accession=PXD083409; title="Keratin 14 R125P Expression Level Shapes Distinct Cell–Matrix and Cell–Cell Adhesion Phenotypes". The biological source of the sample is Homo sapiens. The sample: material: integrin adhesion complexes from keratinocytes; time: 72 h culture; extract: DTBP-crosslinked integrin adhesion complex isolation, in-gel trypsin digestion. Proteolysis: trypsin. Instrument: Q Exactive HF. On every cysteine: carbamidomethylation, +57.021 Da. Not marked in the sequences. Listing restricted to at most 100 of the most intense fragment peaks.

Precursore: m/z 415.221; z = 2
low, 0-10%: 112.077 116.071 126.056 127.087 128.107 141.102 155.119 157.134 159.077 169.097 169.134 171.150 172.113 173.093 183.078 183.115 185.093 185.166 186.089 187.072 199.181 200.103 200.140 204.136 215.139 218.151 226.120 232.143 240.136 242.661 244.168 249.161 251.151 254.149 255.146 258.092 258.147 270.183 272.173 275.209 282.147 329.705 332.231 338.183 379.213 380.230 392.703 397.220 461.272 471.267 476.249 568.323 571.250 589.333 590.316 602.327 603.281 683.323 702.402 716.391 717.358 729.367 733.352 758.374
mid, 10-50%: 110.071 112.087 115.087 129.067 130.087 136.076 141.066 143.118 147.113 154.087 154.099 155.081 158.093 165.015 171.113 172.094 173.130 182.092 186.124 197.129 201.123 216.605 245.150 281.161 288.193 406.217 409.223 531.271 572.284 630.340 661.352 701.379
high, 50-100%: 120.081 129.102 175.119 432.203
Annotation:
- 432.20: y3
- 175.12: y1
- 630.34: y5
- 406.22: precursor-H2O++
- 531.27: y4
- 182.09: b2-H2O
- 158.09: y1-NH3
- 701.38: y6
- 112.09: imm(R-NH3)
- 281.16: b3-H2O
- 200.10: b2
- 282.15: b3-NH3
- 380.23: b4-H2O
- 183.08: b2-NH3
- 270.18: AVV internal
Interpretation: QAVVPCR
Probability: 0.99
Alternatives: n/a
Mods: only the fixed ones
Elemental formula: C34H60N12O10S
Calculated monoisotopic mass: 828.4276 Da
Explained intensity: 27%
Cleavages seen: 5 of 6
Source protein: Platelet-derived growth factor receptor-like protein (PDGFRL, Q15198)